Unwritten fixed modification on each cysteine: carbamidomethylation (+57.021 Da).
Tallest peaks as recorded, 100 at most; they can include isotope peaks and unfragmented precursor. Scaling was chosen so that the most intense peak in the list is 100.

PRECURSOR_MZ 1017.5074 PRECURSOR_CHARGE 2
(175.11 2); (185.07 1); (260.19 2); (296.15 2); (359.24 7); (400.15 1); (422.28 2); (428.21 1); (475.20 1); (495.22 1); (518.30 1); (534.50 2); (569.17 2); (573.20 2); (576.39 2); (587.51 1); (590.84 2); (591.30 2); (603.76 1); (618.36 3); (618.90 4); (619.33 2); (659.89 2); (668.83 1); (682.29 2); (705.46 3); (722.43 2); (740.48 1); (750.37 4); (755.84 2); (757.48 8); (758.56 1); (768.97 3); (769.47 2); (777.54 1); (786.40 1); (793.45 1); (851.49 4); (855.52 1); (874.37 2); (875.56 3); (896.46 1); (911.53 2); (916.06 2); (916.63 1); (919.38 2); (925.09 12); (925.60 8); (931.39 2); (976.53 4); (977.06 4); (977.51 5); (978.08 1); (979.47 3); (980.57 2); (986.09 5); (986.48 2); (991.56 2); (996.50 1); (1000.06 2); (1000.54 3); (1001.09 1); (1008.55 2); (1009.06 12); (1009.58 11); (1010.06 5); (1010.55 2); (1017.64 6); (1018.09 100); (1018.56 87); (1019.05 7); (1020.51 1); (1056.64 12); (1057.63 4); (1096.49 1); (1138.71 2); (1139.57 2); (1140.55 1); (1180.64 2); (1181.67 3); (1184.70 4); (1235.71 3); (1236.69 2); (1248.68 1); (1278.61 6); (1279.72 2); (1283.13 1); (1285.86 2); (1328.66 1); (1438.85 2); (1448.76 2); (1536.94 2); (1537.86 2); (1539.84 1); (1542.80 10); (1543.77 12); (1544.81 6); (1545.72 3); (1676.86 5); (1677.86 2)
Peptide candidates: {"QAASHTGSLGGSNAIIM(ox)GAFK": 0.90}
Modified residues: oxidation on M17; Error: +0.1 ppm; Intensity explained: 6%; Backbone bonds with an ion: 9 of 20; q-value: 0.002; Protein match: 3-hydroxypropionate--CoA ligase [ADP-forming] (Nmar_1309, A9A2G6); Residues: 499-519; Stretches of unproven order: Q1-S4, G7-S8, S12-I15, G18-K21
What each peak is:
422.28,y4+
569.17,y5+
682.29,y6+
534.50,y10++
1181.67,y12+
591.30,y12++
1438.85,y15+
1539.84,y16+
1676.86,y17+
495.22,b5+
740.48,b8+
722.43,b8-H2O+
1448.76,b16-NH3+
1008.55,p-H2O++
1677.86,y17+ iso1

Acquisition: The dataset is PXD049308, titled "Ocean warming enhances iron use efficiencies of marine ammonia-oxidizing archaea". Sample species: Nitrosopumilus maritimus SCM1. Cleaved with trypsin. Which instrument? Orbitrap Fusion. Fragments were measured at unit resolution, so match them within 0.5 m/z.